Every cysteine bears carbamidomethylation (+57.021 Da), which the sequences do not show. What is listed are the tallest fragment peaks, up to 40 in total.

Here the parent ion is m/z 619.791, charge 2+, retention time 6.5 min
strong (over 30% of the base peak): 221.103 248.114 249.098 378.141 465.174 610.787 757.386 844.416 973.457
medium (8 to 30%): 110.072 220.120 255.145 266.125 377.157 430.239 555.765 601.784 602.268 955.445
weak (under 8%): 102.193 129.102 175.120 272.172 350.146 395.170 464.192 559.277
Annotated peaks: 175.120: y1 | 272.172: y2 | 430.239: y4 | 559.277: y5 | 757.386: y7 | 844.416: y8 | 973.457: y9 | 555.765: y10(2+) | 266.125: b2 | 395.170: b3 | 255.145: y2-NH3 | 955.445: y9-H2O | 248.114: b2-H2O | 249.098: b2-NH3 | 377.157: b3-H2O | 378.141: b3-NH3 | 464.192: b4-H2O | 465.174: b4-NH3 | 610.787: parent-H2O(2+) | 110.072: Imm-H
Sequences that fit:
1) QHESPTESAPR: very high, 99%
Modifications: none | Taxon: Myxococcus xanthus | Observed mass: 1237.567 Da

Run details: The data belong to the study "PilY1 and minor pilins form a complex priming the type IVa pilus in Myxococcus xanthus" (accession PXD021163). Sample organism: Myxococcus xanthus DK 1622. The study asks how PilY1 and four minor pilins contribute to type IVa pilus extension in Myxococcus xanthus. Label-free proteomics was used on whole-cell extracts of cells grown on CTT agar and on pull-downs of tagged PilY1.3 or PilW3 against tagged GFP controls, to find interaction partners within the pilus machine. The proteins were cleaved with trypsin. The spectra were recorded on Q Exactive.